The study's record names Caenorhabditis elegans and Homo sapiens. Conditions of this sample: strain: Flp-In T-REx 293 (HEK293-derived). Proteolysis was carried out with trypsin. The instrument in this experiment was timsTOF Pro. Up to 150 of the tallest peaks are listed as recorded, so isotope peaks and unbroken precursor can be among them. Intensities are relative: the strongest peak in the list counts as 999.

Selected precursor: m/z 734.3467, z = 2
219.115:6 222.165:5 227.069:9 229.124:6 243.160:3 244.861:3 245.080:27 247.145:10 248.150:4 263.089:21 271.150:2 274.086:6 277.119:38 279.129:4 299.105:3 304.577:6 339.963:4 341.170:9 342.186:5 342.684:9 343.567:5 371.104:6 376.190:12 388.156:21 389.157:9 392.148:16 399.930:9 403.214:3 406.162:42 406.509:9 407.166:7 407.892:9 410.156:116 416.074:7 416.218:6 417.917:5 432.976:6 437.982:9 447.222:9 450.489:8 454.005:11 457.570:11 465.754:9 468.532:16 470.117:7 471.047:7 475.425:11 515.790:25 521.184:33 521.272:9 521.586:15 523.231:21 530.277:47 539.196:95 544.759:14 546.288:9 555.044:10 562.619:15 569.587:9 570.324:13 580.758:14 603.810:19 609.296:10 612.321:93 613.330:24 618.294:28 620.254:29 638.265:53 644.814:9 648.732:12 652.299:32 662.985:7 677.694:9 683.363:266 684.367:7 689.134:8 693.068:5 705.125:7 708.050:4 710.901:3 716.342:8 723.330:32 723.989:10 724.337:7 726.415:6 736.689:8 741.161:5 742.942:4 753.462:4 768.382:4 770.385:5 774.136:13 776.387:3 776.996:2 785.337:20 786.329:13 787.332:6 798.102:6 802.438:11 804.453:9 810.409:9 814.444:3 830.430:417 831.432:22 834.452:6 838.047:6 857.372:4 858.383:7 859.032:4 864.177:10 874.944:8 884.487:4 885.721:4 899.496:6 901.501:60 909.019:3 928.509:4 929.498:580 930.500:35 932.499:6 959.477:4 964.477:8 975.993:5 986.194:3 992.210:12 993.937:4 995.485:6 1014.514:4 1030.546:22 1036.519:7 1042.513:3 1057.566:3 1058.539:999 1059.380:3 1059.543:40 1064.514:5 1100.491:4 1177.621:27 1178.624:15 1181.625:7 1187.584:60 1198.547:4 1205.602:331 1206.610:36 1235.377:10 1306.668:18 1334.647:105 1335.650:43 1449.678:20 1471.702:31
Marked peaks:
m/z 243.160: a3
m/z 245.080: y2-H2O
m/z 247.145: FV internal
m/z 248.150: FV internal 13C
m/z 263.089: y2
m/z 271.150: b3
m/z 277.119: EF internal
m/z 342.186: b7^2+
m/z 392.148: y3-H2O
m/z 406.162: EFE internal
m/z 407.166: EFE internal 13C
m/z 410.156: y3
m/z 447.222: AFVE internal
m/z 521.184: y4-H2O
m/z 539.196: y4
m/z 612.321: b6
m/z 613.330: b6 13C
m/z 620.254: y5-H2O
m/z 638.265: y5
m/z 683.363: b7
m/z 684.367: b7 13C
m/z 785.337: y6
m/z 802.438: a8
m/z 830.430: b8
m/z 831.432: b8 13C
m/z 901.501: a9
m/z 929.498: b9
m/z 930.500: b9 13C
m/z 1030.546: a10
m/z 1058.539: b10
m/z 1059.543: b10 13C
m/z 1100.491: y9
m/z 1177.621: a11
m/z 1178.624: a11 13C
m/z 1187.584: b11-H2O
m/z 1205.602: b11
m/z 1206.610: b11 13C
m/z 1334.647: b12
m/z 1335.650: b12 13C
Proposed sequence: RGGPPFAFVEFED
Confidence in the match: almost certain
Other contenders: none
Mods: none
Chemical formula: C69H94N16O20
Calculated mass: 1466.6830 Da
Specificity: one end was not made by the enzyme